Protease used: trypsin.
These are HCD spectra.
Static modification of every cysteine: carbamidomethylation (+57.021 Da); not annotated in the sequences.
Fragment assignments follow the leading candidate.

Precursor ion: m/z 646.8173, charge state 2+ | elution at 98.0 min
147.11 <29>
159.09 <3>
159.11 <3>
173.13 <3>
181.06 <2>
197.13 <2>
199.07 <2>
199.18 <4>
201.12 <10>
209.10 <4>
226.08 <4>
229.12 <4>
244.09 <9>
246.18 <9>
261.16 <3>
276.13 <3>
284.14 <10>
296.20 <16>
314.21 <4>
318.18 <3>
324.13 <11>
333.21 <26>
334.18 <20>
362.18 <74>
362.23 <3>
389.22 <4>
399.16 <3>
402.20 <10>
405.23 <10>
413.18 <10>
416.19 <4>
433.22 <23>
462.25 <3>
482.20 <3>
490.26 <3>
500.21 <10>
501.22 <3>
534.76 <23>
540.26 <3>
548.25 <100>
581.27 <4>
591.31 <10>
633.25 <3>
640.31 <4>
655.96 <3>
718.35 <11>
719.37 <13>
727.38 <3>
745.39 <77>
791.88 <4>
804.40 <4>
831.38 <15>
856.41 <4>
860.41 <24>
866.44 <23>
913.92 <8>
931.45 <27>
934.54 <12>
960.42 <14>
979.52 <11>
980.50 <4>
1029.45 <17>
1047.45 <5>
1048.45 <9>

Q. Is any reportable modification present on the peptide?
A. Yes, modified as follows: cyclisation to pyroglutamate on the N-terminus.

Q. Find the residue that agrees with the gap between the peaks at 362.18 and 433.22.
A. Measured gap 71.04 versus residue mass 71.04: a match to alanine (A).

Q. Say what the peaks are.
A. y1 (147.11) | y2 (246.18) | y3 (333.21) | y4 (462.25) | y6 (745.39) | y7 (860.41) | y8 (931.45) | y9^2+ (534.76) | b3 (362.18) | b4 (433.22) | b5 (548.25) | b7 (831.38) | b7^2+ (416.19) | b8 (960.42) | b9 (1047.45) | y6-18 (727.38) | b9-18 (1029.45) | a2 (197.13) | a3 (334.18) | a4 (405.23) | internal HA (209.10) | internal PW (284.14) | internal HAD (324.13) | internal DPW (399.16) | internal PWE (413.18) | internal PWES (500.21) | W immonium (159.09)

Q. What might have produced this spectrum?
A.
#1 [-17.0265]-QLHADPWESVK (confidence 99%)

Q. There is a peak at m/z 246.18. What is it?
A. The signal at m/z 246.18 corresponds to y2, namely the last 2 residues (VK), charge 1+.